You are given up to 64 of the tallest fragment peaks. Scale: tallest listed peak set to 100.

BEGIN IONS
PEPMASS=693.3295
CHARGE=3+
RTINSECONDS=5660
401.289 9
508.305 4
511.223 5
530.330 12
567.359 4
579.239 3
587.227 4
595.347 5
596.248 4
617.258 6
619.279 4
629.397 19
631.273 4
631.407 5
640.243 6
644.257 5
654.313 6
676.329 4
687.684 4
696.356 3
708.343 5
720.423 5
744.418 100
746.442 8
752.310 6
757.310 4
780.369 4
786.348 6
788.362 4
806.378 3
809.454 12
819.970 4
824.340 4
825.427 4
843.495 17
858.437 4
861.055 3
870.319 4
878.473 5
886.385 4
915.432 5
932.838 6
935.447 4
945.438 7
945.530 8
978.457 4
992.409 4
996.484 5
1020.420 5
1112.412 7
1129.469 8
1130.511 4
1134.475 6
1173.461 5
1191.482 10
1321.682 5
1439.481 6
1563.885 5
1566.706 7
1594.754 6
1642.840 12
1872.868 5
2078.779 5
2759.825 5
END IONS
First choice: TSYVTSVEENTVDVEILR, carrying an aluminium ion in place of three protons (+23.958 Da) at an undetermined site (0.40)
Measured neutral mass: 2076.967 Da
Fragment ions: 744.418: y6, 629.397: y5, 843.495: y7, 530.330: y4, 401.289: y3, 1134.475: b10, 1872.868: y16-NH3, 1020.420: b9

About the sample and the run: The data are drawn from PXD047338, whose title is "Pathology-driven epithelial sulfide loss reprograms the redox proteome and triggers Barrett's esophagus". The sample analysed here came from Homo sapiens. Sample conditions: material: esophageal biopsy. The proteins had been digested by trypsin. Recorded on timsTOF Pro 2.